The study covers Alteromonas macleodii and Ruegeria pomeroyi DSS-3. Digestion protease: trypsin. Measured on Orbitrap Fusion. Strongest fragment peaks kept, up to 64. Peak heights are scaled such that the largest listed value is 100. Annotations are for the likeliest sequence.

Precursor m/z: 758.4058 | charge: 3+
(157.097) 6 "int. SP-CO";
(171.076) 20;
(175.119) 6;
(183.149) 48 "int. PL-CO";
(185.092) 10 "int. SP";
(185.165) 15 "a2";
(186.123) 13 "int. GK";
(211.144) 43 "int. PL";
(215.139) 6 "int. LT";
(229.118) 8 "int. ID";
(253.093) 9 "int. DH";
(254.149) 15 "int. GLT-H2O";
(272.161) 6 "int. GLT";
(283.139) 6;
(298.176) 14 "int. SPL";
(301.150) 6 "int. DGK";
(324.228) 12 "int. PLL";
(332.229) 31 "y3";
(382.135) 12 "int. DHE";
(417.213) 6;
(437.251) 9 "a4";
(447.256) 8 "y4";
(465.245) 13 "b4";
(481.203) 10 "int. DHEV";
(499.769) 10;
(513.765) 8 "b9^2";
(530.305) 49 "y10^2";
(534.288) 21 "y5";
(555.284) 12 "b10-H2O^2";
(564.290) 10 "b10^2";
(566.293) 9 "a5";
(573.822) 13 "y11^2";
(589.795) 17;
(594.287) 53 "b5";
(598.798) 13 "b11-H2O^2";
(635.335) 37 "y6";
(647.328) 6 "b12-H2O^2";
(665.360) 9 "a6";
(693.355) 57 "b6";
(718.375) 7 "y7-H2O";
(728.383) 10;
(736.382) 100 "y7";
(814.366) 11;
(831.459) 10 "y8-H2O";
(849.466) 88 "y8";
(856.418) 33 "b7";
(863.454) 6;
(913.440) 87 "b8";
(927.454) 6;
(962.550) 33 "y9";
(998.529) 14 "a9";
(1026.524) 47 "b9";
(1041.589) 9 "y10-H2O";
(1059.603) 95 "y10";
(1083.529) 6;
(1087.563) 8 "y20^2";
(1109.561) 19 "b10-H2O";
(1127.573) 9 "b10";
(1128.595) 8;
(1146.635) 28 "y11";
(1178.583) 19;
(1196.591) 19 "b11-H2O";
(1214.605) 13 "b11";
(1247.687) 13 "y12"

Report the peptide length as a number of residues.
It has 21 residues.

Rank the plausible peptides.
VIDHEVYGLTSPLLTTSDGKK - 99%

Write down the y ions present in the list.
y3, y4, y5, y6, y7, y8, y9, y10, y11, y12 and y20.

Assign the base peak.
The peak at m/z 736.382 belongs to y7, i.e. the last 7 residues (TTSDGKK), charge 1+.

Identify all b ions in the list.
b4, b5, b6, b7, b8, b9, b10 and b11.

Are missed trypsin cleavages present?
1, on the C-terminal side of K20.